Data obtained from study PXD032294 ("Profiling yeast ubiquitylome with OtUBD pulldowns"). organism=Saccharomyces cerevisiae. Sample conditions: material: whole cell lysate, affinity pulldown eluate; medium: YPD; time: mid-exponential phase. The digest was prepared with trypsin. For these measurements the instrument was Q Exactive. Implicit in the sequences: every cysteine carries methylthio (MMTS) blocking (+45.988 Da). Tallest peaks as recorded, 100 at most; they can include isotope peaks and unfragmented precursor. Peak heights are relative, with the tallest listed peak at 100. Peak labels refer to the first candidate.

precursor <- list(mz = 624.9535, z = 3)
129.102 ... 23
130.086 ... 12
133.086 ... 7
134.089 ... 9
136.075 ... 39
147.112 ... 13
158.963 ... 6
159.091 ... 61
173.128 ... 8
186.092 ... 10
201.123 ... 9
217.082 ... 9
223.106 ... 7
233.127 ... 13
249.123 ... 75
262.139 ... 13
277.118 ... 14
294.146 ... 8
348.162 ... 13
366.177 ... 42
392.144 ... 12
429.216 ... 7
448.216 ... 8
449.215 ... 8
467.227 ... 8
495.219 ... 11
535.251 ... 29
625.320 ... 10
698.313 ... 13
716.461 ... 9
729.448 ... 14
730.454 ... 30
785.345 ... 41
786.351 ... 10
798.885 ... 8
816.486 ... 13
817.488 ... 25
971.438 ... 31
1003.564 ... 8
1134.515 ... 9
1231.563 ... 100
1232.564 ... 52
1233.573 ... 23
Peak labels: 147.112 [y1], 262.139 [y2], 448.216 [y3], 535.251 [y4], 698.313 [y5], 785.345 [y6], 971.438 [y8], 1134.515 [y9], 1231.563 [y10], 277.118 [b2], 392.144 [b3], 495.219 [b8 2+], 129.102 [y1-H2O], 130.086 [y1-NH3], 249.123 [a2], 366.177 [internal DIH], 136.075 [imm Y], 159.091 [imm W], 786.351 [y6 isotope], 1232.564 [y10 isotope], 1233.573 [y10 2nd isotope]
Assignment: FEDIHPYSVSYSWDK (0.99)
Elemental formula: C88H117N19O27; Precursor mass error: +1.1 ppm; Matched intensity: 73%; Backbone bonds with an ion: 12 of 14; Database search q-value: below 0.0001; Taxon: Saccharomyces cerevisiae; Residues whose order the peaks leave open: F1-E2, I4-H5